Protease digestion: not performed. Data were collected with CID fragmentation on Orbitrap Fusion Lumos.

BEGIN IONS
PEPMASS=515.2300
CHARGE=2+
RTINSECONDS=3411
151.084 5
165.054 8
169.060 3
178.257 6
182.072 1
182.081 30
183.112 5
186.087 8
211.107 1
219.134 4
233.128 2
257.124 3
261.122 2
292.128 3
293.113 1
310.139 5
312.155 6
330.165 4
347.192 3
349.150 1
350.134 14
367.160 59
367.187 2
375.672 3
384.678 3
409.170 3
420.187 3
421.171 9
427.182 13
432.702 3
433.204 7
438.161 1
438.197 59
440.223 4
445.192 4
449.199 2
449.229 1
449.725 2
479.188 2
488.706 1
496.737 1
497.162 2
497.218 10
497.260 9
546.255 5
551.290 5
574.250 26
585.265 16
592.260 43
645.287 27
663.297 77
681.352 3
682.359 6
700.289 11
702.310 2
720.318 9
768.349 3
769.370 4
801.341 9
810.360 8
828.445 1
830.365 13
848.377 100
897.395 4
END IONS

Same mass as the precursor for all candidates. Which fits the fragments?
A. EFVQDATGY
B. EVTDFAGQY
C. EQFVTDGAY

Answer: B

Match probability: 0.99
Matched peaks: y1 at 182.081; internal GQ at 186.087; b2-H2O at 211.107; internal AGQ at 257.124; y2-H2O at 292.128; y2-NH3 at 293.113; y2 at 310.139; b3-H2O at 312.155; b3 at 330.165; y3-H2O at 349.150; y3-NH3 at 350.134; y3 at 367.160; y4-H2O at 420.187; y4-NH3 at 421.171; b4-H2O at 427.182; y4 at 438.197; b4 at 445.192; b5-H2O at 574.250; y5 at 585.265; b5 at 592.260; b6-H2O at 645.287; b6 at 663.297; y6 at 700.289; b7-H2O at 702.310; b7 at 720.318; y7 at 801.341; b8-H2O at 830.365; b8 at 848.377